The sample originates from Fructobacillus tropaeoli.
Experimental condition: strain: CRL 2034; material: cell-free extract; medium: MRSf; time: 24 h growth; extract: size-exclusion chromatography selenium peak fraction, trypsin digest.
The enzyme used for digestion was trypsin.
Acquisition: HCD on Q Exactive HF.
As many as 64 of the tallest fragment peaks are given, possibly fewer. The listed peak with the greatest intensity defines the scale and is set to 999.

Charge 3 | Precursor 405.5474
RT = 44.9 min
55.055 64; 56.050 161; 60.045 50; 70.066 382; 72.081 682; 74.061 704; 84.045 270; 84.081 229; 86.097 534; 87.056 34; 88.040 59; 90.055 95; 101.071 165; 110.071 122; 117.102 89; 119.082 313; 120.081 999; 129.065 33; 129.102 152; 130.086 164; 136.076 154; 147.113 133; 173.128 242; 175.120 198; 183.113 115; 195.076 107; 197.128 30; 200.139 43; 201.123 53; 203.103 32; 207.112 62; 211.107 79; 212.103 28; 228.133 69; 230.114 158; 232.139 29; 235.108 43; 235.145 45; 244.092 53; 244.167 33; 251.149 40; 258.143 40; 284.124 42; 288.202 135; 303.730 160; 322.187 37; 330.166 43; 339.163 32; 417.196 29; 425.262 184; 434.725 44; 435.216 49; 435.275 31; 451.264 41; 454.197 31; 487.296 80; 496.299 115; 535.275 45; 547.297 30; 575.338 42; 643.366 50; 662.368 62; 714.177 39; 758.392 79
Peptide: TQVQDFAHIR [near certain]
Error: +0.0 ppm; Cleavages seen: 7 of 9; Protein match: DNA gyrase subunit A (gyrA, A0A3F3H0R1); Location: 627-636; Species: Fructobacillus tropaeoli; Measured neutral mass: 1213.620 Da
Peak assignments:
y1	175.120
y2	288.202
y3	425.262
y4	496.299
y5	643.366
y5++	322.187
y6	758.392
b2	230.114
y7-H2O++	434.725
y7-NH3++	435.216
b2-H2O	212.103
a1	74.061
int. QV-CO	200.139
int. QV	228.133
int. QD	244.092
int. HI	251.149
imm V	72.081
imm Q-NH3	84.045
imm L/I	86.097
imm D	88.040
imm Q	101.071
imm H	110.071
imm F	120.081